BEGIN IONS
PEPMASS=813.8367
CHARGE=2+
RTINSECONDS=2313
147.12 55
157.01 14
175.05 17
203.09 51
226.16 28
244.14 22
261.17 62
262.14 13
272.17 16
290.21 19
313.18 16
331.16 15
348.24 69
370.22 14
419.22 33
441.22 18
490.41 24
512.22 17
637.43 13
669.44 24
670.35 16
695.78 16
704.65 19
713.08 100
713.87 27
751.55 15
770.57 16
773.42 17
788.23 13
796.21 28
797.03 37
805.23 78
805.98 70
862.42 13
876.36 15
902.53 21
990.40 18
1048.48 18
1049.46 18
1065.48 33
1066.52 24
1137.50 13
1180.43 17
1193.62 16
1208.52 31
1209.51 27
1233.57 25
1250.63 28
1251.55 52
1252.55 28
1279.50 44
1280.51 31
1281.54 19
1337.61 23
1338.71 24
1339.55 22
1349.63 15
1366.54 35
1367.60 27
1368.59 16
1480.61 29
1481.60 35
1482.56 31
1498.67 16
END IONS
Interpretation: SDSSGQYENFAASNK and a sodium ion in place of a proton (+21.982 Da), position not fixed by the fragments
P(correct): 90%
Other possibilities: none found
Peak assignments:
- y1 +K, 147.12
- y2 +N, 261.17
- y3 +S, 348.24
- y4 +A, 419.22
- y5 +A, 490.41
- y6 +F, 637.43
- y8 +E(na)N, 902.53
- y9 +Y, 1065.48
- y10 +Q, 1193.62
- y11 +G, 1250.63
- y12 +S, 1337.61
- y12 2+, 669.44
- y13 2+ +S, 713.08
- y14 2+ +D, 770.57
- b2 +SD, 203.09
- b3 +S, 290.21
- b8, 876.36
- b9 +N, 990.40
- b10 +F, 1137.50
- b11 +A, 1208.52
- b12 +A, 1279.50
- b13 +S, 1366.54
- b14 +N, 1480.61
- y2-NH3, 244.14
- y3-NH3, 331.16
- y9-NH3, 1048.48
- y11-NH3, 1233.57
- b3-H2O, 272.17
- a2, 175.05
- a11, 1180.43
- precursor-H2O 2+, 805.23
- y9 isotope, 1066.52
- b11 isotope, 1209.51
- b12 isotope, 1280.51
- y12 isotope, 1338.71
- b13 isotope, 1367.60

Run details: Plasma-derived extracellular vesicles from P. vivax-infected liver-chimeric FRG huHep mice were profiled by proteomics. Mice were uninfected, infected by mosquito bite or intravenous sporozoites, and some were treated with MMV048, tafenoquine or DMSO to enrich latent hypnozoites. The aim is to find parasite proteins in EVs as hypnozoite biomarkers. Recorded for this sample: material: plasma extracellular vesicles. Digest: trypsin. Spectra from Orbitrap Fusion Lumos, fragmentation method HCD. Fragments were measured at unit resolution, so match them within 0.5 m/z.